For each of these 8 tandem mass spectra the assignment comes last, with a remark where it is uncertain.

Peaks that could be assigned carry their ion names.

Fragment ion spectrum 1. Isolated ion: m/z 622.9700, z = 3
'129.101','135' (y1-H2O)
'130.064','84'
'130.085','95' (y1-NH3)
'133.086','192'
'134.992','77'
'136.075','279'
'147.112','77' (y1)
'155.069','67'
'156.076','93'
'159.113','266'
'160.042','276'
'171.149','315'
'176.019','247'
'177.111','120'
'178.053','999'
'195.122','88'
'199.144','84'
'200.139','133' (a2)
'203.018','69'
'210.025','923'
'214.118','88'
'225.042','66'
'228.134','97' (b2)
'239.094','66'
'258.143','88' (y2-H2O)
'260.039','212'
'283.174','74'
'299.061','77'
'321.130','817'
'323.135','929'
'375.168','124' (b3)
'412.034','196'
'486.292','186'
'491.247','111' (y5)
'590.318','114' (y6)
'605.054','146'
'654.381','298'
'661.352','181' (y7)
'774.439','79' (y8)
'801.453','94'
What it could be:
* NIM[Oxidation]MTQSPSSLAVSAGEK 80%
* NIMM[Oxidation]TQSPSSLAVSAGEK 5%
The site of the modification is ambiguous.
From protein: Immunoglobulin kappa chain variable 8-27 (Igkv8-27, A0A0G2JF28); Species: Mus musculus

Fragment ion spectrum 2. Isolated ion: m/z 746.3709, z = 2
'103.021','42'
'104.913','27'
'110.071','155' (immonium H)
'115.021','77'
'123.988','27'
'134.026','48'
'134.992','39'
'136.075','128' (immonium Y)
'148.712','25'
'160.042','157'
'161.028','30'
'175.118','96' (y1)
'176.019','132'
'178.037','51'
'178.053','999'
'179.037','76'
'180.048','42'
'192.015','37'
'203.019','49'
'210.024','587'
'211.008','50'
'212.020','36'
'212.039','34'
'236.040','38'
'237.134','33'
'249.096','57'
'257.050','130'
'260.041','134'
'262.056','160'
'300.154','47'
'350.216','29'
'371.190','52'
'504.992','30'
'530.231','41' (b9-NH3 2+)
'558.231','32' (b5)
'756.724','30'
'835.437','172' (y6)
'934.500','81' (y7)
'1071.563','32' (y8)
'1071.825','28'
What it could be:
* AAYDHVYQQLQR 90%
Bond coverage: 4 of 11; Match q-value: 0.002; From protein: Coiled-coil domain-containing protein 63 (Ccdc63, Q8CDV6); Species: Mus musculus

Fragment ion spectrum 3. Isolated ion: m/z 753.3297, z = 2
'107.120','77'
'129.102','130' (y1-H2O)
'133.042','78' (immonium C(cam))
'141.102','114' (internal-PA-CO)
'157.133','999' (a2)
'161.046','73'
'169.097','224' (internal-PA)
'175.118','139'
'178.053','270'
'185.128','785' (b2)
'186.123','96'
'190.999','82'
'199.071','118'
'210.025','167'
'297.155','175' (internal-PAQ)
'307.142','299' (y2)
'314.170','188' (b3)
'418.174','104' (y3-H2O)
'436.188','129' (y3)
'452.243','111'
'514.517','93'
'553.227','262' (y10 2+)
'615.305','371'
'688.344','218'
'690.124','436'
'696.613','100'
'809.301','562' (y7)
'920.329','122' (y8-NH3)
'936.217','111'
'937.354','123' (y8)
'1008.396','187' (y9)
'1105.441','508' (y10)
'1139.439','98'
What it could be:
* ALESPAQGNSDEC[Carbamidomethyl]K 99%
Bond coverage: 8 of 13; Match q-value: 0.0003; From protein: Nuclear pore complex protein Nup50 (Nup50l, Q3V2K7); Species: Mus musculus

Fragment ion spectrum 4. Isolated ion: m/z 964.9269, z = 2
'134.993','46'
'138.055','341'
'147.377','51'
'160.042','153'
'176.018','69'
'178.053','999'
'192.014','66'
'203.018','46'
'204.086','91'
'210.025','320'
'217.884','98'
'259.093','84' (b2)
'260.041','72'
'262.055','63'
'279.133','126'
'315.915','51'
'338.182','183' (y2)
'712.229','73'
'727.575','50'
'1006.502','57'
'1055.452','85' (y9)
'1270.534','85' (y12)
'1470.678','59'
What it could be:
* EEVTSLGSASGSQDQDYR 60%

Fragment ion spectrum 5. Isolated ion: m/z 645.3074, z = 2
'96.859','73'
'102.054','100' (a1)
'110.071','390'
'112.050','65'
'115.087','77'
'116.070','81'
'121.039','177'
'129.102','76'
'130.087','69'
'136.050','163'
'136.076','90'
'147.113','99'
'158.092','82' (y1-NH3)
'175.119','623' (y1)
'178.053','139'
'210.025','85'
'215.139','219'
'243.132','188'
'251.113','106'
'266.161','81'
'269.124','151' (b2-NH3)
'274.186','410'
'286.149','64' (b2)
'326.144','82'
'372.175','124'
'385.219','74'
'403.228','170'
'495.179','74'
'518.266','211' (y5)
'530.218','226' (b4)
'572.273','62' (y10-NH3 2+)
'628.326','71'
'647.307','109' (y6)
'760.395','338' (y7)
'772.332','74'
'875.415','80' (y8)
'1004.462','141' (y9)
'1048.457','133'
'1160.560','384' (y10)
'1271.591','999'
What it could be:
* EREDLESAGQR 99%
Bond coverage: 7 of 10; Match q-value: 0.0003; From protein: Capping protein-inhibiting regulator of actin dynamics (Cracd, Q5PR69); Species: Mus musculus

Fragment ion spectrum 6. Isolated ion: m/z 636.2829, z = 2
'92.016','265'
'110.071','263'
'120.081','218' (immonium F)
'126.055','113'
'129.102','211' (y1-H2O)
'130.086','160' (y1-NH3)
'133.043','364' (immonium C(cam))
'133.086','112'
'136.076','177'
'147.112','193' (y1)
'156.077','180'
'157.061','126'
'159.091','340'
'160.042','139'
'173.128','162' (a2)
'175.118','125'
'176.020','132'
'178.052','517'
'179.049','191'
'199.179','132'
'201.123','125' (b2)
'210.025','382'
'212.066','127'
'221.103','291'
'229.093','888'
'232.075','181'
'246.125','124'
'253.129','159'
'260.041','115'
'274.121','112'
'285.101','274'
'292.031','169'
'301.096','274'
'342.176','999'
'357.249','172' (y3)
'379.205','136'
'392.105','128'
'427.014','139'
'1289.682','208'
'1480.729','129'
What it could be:
* VTC[Carbamidomethyl]C[Carbamidomethyl]C[Carbamidomethyl]FSPLK 90%
Bond coverage: 3 of 9; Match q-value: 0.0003; From protein: Cytoplasmic dynein 2 intermediate chain 1 (Dync2i1, Q8C761); Species: Mus musculus

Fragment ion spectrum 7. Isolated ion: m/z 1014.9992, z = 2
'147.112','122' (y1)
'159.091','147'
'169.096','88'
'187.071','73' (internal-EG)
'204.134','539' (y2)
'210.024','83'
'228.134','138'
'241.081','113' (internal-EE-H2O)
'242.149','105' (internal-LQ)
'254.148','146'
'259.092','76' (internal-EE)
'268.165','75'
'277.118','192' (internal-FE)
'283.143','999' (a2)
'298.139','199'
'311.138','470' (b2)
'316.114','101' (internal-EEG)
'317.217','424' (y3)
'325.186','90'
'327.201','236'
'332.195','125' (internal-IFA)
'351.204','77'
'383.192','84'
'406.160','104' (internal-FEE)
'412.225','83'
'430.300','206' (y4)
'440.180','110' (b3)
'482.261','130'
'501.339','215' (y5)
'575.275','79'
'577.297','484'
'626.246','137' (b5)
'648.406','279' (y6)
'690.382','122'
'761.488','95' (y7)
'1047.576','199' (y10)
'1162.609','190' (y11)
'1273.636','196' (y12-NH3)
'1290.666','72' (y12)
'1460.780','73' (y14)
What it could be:
* YFEEGLQDGNDIFALLGK 99%
Bond coverage: 14 of 17; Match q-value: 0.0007; From protein: Tetratricopeptide repeat protein 21B (Ttc21b, Q0HA38); Species: Mus musculus

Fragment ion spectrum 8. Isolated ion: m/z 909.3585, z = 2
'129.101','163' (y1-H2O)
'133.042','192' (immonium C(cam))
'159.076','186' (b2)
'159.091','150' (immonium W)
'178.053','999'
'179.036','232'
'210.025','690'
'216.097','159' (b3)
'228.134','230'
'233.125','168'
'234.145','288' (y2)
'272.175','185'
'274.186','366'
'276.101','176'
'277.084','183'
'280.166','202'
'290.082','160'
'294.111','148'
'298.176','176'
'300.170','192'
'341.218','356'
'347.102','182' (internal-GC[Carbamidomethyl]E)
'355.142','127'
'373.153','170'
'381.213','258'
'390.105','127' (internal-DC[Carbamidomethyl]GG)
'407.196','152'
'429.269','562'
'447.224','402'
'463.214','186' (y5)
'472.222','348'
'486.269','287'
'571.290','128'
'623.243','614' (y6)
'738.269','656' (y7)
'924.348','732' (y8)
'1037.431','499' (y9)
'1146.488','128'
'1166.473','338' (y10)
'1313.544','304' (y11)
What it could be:
* GTGC[Carbamidomethyl]EFELWDC[Carbamidomethyl]GGDSK 99%
Bond coverage: 10 of 15; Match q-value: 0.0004; From protein: Intraflagellar transport protein 22 homolog (Ift22, Q9DAI2); Species: Mus musculus

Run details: Sample: Mus musculus. The study examines how loss of the IQ-motif protein IQCN causes sperm head defects and fertilization failure. Calmodulin was immunoprecipitated from testes of wild-type and Iqcn knockout mice (two per group) and co-precipitated proteins were quantified label-free by LC-MS to find calmodulin-binding proteins altered by IQCN loss. The proteins were cleaved with trypsin. The peptides were measured on Q Exactive HF. The software merged each recognised isotope cluster into one peak at charge 1.